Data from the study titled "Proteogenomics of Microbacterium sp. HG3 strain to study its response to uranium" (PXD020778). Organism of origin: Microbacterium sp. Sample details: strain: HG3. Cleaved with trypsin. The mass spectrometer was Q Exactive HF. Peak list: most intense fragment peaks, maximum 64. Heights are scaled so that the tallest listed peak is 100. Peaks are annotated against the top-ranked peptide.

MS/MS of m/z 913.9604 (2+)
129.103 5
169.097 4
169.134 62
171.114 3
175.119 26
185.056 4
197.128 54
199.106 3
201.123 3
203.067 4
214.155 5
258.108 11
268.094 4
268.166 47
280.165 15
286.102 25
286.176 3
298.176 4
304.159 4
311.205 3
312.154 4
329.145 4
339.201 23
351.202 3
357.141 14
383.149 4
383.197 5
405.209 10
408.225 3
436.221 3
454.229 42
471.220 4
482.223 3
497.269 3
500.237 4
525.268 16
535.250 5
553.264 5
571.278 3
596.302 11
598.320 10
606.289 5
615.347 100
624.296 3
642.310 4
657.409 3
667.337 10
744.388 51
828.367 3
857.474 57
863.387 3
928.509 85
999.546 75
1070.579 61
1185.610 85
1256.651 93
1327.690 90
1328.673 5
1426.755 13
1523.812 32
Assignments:
175.12: y1
304.16: y2
405.21: y3
615.35: y5
744.39: y6
857.47: y7
928.51: y8
999.55: y9
1070.58: y10
1185.61: y11
1256.65: y12
1327.69: y13
1426.76: y14
1523.81: y15
203.07: b2
500.24: b5
571.28: b6
642.31: b7
828.37: b9
598.32: y5-NH3
185.06: b2-H2O
286.10: b3-H2O
482.22: b5-H2O
553.26: b6-H2O
624.30: b7-H2O
169.13: internal PV-CO
171.11: internal VA
197.13: internal PV
199.11: internal TP
258.11: internal AAD
268.17: internal PVA
280.17: internal TPV-H2O
298.18: internal TPV
329.15: internal AADA
339.20: internal PVAA
454.23: internal PVAAD
525.27: internal PVAADA
Candidate sequences:
1) DSTPVAADAAALEPLTER: 99%
Calculated mass: 1825.9058 Da
Mass error: +0.3 ppm
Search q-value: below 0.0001
Precursor neutral mass: 1825.906 Da
Order taken from the database: D1-S2, P14-L15